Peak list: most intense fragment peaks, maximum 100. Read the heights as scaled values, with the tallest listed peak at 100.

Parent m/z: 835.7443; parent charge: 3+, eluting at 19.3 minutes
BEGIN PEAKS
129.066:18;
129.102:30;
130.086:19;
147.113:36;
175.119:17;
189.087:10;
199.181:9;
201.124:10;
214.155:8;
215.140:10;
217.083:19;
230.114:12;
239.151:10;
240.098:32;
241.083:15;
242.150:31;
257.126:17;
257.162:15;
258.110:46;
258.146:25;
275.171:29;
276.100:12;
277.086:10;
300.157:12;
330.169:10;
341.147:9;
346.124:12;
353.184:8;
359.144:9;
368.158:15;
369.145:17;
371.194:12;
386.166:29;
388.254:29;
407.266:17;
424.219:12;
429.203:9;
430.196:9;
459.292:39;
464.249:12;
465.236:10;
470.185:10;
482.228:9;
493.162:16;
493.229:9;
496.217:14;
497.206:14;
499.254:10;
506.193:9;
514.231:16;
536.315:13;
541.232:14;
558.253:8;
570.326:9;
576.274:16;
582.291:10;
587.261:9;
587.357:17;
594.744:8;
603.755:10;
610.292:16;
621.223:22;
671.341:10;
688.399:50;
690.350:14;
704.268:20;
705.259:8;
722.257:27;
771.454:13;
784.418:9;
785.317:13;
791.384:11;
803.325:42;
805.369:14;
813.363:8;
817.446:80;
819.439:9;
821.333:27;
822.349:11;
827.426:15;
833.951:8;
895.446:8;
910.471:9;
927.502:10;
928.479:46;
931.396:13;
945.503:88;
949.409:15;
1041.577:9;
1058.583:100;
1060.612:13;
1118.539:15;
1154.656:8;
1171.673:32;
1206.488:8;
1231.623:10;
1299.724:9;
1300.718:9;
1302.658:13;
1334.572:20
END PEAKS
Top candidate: SEEM(ox)QTVQQEQILQETQALQK
Chance of being right: 99%
Modified residues: oxidation on M4
Chemical formula: C103H173N29O41S
Explained intensity: 68%
Organism: Mus musculus
Identified fragments:
y1-H2O	129.10
y1-NH3	130.09
y1	147.11
a2	189.09
int TV	201.12
int QI-CO	214.16
b2	217.08
int QT	230.11
int QE-H2O	240.10
int QI	242.15
int QQ	257.13
y2-H2O	257.16
int QE	258.11
y2-NH3	258.15
y2	275.17
int M(ox)Q	276.10
int EM(ox)	277.09
b3	346.12
int EQI-H2O	353.18
int QQE-H2O	368.16
int EQI	371.19
int QQE	386.17
y3	388.25
int ETQA	430.20
y4	459.29
y8-H2O++	464.25
b4	493.16
int QEQI	499.25
int EM(ox)QT	506.19
y5-NH3	570.33
y5	587.36
b5	621.22
y6	688.40
b6-H2O	704.27
b6	722.26
b7-H2O	803.33
y7	817.45
b7	821.33
y14-H2O++	833.95
y8-H2O	927.50
y8-NH3	928.48
b8-H2O	931.40
y8	945.50
b8	949.41
y9-NH3	1041.58
y9	1058.58
y10-NH3	1154.66
y10	1171.67
b10	1206.49
y11	1299.72
y11 iso1	1300.72
b11	1334.57

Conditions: Sample organism: Mus musculus. Sample details: material: bone marrow-derived macrophages; genotype: wild type; treatment: LPS plus ATP; dose: LPS 500 ng/mL, ATP 5 mM; extract: anti-ASC immunoprecipitation. Digestion of the proteins employed trypsin. Instrument = Q Exactive HF; fragmentation = HCD.